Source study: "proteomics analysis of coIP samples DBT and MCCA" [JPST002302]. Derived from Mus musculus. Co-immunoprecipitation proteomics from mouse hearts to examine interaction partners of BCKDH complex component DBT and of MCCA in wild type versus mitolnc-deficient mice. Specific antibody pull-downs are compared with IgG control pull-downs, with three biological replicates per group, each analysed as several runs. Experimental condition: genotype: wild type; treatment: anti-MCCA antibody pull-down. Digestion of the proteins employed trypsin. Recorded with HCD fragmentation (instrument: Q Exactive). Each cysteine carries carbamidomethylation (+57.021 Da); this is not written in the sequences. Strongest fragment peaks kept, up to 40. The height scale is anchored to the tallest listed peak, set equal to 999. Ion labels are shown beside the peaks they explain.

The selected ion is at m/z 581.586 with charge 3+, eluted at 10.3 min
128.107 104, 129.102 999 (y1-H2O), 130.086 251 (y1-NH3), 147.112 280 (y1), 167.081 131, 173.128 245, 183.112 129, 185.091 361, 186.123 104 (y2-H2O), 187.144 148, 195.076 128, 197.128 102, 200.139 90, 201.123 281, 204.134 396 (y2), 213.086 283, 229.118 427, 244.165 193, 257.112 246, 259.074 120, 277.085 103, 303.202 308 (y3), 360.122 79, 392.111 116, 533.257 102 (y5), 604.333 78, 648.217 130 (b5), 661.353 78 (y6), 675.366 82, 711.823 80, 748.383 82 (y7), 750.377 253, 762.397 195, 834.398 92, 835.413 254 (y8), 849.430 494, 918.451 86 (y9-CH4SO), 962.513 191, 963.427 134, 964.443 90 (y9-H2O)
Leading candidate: (+42.01)-TEMEDLM(+15.99)SSKDDVGK, very likely
Theoretical neutral mass: 1741.7386 Da | Share of listed intensity explained: 39% | Backbone bonds with an ion: 8 of 14 | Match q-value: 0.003 | Observed mass: 1741.736 Da